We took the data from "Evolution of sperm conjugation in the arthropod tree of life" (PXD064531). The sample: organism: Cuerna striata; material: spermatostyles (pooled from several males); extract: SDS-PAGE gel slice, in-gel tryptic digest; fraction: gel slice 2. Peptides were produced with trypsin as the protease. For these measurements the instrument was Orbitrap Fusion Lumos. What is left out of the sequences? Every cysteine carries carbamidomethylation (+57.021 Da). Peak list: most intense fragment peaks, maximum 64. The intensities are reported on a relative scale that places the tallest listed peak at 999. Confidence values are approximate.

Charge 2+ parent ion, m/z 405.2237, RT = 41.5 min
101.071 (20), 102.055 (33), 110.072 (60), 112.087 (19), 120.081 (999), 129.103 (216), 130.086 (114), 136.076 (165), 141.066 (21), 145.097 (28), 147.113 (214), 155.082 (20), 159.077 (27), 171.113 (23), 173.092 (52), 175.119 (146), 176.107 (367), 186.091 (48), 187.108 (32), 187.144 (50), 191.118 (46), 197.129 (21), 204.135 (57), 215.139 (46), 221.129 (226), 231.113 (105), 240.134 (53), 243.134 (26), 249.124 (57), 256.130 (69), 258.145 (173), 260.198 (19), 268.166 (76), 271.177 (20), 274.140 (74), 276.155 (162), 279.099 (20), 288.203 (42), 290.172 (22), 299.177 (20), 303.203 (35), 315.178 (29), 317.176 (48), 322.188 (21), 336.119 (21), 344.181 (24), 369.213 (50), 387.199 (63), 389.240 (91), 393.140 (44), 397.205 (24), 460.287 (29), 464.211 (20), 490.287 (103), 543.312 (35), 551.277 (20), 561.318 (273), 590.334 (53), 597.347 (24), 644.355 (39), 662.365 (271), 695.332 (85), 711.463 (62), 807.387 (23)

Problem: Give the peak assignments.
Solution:
147.113  y1
276.155  y2
389.240  y3
490.287  y4
249.124  b2
129.103  y1-H2O
130.086  y1-NH3
258.145  y2-H2O
543.312  y5-H2O
644.355  y6-H2O
231.113  b2-H2O
221.129  a2
145.097  internal TA-CO
155.082  internal TA-H2O
173.092  internal TA
187.144  internal TI-CO
197.129  internal TI-H2O
215.139  internal TI
243.134  internal IE
256.130  internal TAT-H2O
274.140  internal TAT
344.181  internal TIE
102.055  immonium E
120.081  immonium F

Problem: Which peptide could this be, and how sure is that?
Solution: FTATIEK
Probability correct: 99%

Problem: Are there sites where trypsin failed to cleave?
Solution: None present.